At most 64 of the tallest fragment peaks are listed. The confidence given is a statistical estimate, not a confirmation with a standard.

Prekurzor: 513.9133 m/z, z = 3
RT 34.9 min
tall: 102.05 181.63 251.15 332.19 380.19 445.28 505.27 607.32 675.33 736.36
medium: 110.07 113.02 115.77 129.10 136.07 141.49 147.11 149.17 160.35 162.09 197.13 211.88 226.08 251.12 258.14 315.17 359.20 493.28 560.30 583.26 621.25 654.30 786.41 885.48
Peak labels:
147.11: y1
332.19: y3
445.28: y4
560.30: y5
675.33: y6
251.15: b2
380.19: b3
493.28: b4
607.32: b5
736.36: b6
129.10: y1-H2O
258.14: y2-NH3
102.05: imm(E)
110.07: imm(H)
ID: LHELNEEDDLGQK
Match probability: 99%
Mods: none; Elemental formula: C64H102N18O26; Monoisotopic mass: 1538.7213 Da; Matched intensity: 63%; Order not shown by the fragments: L1-H2, G11-Q12

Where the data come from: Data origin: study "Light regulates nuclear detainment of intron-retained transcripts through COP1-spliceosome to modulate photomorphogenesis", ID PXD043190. The sample was obtained from Arabidopsis thaliana. Experimental condition: genotype: DCS3 overexpression (HA tag); treatment: immunoprecipitation bait DCS3 (HA tag). Digested with trypsin. The spectra come from Orbitrap Fusion, and fragmentation was by HCD.